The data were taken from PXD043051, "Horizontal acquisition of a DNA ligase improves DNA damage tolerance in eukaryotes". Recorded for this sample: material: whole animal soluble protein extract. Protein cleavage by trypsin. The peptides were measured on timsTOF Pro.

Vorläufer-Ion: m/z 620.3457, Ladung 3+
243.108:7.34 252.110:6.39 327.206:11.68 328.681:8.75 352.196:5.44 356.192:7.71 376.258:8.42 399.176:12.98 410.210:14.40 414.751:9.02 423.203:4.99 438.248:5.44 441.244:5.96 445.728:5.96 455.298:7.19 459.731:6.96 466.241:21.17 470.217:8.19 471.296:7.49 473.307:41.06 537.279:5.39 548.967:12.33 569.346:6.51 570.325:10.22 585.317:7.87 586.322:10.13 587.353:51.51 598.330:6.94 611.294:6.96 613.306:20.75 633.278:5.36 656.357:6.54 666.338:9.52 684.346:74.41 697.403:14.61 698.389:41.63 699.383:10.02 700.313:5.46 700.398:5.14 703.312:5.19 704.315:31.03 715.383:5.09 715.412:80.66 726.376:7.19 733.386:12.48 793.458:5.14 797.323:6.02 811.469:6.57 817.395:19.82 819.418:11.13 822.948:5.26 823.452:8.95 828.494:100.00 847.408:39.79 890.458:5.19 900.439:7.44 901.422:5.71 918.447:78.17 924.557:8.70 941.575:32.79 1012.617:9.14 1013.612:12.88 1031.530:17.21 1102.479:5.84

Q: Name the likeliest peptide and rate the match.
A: TIHNFAYAILQNPTKK
ID confidence: confident, 99%

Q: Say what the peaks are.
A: internal QN (243.108), internal HN (252.110), b3 (352.196), internal LQN (356.192), y3 (376.258), internal HNF (399.176), y7++ (414.751), a4 (438.248), internal NPTK (441.244), y4-H2O (455.298), b8++ (459.731), b4 (466.241), internal HNFA (470.217), y8++ (471.296), y4 (473.307), y14+++ (548.967), y5-H2O (569.346), y5-NH3 (570.325), a5 (585.317), y5 (587.353), b5 (613.306), b6-H2O (666.338), b6 (684.346), y12++ (697.403), y6-NH3 (698.389), y6 (715.412), b13-H2O++ (733.386), y7-NH3 (811.469), a7 (819.418), y14++ (822.948), y14++ 13C (823.452), y7 (828.494), b7 (847.408), a8 (890.458), b8-H2O (900.439), b8-NH3 (901.422), b8 (918.447), y8-NH3 (924.557), y8 (941.575), y9 (1012.617), b9 (1031.530)